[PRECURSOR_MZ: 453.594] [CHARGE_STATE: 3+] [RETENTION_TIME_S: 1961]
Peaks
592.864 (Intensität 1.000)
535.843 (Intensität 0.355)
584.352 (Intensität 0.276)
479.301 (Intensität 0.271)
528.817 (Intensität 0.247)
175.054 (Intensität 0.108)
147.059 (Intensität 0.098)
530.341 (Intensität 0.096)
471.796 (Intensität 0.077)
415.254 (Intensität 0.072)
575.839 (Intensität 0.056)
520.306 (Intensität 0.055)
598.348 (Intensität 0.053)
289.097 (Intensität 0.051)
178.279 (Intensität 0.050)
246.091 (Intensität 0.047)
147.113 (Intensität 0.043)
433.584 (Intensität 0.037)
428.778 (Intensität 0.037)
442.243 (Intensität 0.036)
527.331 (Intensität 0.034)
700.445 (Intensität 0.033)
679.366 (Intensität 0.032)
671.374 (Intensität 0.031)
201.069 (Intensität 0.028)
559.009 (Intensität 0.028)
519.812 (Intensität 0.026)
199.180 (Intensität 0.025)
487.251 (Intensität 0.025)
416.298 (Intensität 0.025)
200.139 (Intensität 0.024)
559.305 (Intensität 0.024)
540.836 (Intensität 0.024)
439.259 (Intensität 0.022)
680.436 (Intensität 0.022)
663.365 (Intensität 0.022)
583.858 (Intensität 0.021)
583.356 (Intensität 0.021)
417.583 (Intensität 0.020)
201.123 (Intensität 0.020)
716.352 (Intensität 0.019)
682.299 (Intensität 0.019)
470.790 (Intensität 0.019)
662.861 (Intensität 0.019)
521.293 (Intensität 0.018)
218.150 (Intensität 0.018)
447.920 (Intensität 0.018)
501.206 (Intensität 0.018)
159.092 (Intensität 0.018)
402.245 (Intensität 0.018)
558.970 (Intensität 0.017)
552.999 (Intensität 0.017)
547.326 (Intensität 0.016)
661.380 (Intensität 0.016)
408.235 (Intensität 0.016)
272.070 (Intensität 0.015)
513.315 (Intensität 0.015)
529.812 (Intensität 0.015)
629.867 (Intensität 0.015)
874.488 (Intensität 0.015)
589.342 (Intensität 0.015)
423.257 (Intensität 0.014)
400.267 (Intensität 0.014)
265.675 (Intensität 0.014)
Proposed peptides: {"[Carbamyl]-MNLTRGINLRK": 0.90}
PTMs: carbamylation on the N-terminus; Formula: C56H103N21O16S; Explained intensity: 65%; Cleavages seen: 9 of 10; Precursor neutral mass: 1357.760 Da
Marked peaks:
- 147.059: a1
- 147.113: y1
- 175.054: b1
- 200.139: y3-NH3++
- 265.675: y4++
- 272.070: b2-NH3
- 289.097: b2
- 416.298: y3
- 428.778: y7++
- 447.920: parent-NH3+++
- 470.790: y8-NH3++
- 479.301: y8++
- 513.315: y4-NH3
- 527.331: y9-NH3++
- 530.341: y4
- 535.843: y9++
- 583.858: y10-H2O++
- 584.352: y10-NH3++
- 592.864: y10++
- 700.445: y6
- 716.352: b6

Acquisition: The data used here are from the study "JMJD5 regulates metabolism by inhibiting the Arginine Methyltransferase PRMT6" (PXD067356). Species listed for the study: Homo sapiens and Mus musculus. Conditions of this sample: genotype: JMJD5 wild type. Proteins were digested with trypsin. Note that the data were acquired on Orbitrap Fusion Lumos with HCD fragmentation.